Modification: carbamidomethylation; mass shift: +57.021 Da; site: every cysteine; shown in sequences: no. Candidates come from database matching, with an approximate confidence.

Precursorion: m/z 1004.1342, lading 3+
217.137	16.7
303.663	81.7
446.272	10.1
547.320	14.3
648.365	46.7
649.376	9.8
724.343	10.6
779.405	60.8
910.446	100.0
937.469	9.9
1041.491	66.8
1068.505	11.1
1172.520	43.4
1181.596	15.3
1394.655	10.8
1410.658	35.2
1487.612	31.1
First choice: IMEAEIIHMIDNIDAEMMMMTTALSR
How sure: 90%
Chemical formula: C125H212N32O41S6
Intensity explained: 80%
Cleavages seen: 12 of 25
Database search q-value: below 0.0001
Source protein: 3'-5' exoribonuclease YhaM family protein (IGS65_006085, A0AAX1K0H1)
Protein positions: 264-289
Taxon: Streptococcus mutans
Observed mass: 3009.381 Da
Order not shown by the fragments: I1-H8, D11-N12, D14-E16, A23-R26
Ion assignments: {"446.27": "y4", "547.32": "y5", "648.37": "y6", "779.41": "y7", "910.45": "y8", "1041.49": "y9", "1172.52": "y10", "1487.61": "y13", "937.47": "b8", "1068.51": "b9", "1181.60": "b10", "1410.66": "b12", "217.14": "a2"}

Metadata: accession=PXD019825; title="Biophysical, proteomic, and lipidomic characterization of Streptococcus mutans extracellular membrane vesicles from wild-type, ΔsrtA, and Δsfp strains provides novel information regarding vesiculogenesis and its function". The sample was taken from Streptococcus mutans serotype C. Experimental condition: material: cytoplasmic membrane; medium: Terleckyj defined medium; genotype: wild type. Enzyme used for proteolysis: trypsin. Instrument of acquisition: Q Exactive HF.